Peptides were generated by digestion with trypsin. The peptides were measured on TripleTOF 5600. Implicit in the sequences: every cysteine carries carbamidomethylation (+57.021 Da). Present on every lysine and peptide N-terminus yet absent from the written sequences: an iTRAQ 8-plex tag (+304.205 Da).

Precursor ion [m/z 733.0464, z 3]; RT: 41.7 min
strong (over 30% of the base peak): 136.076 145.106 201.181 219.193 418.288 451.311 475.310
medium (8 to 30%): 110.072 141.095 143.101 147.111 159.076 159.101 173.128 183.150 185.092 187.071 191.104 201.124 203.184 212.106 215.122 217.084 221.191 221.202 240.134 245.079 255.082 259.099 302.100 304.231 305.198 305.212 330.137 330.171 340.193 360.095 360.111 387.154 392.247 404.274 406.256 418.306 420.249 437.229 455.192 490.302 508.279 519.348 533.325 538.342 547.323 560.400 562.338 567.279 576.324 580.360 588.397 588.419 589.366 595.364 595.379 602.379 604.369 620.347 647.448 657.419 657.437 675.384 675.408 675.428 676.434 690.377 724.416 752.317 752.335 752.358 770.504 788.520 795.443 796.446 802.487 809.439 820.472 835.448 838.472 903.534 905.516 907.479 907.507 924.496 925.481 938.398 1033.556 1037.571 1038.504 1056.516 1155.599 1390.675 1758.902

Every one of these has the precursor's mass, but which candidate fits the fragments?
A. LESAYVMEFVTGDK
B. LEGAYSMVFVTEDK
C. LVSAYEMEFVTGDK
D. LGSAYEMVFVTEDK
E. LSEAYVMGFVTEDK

Option B: LEGAYSMVFVTEDK. b and y ion matches: 2 for A, 8 for B, 3 for C, 6 for D and 3 for E.

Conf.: secure
What each peak is:
- 136.076: imm Y
- 305.212: tag ion
- 418.306: b1
- 451.311: y1
- 519.348: a2
- 604.369: b3
- 675.408: b4
- 796.446: y4
- 838.472: b5
- 907.479: b6-H2O
- 925.481: b6
- 1038.504: b7-H2O
- 1056.516: b7
- 1155.599: b8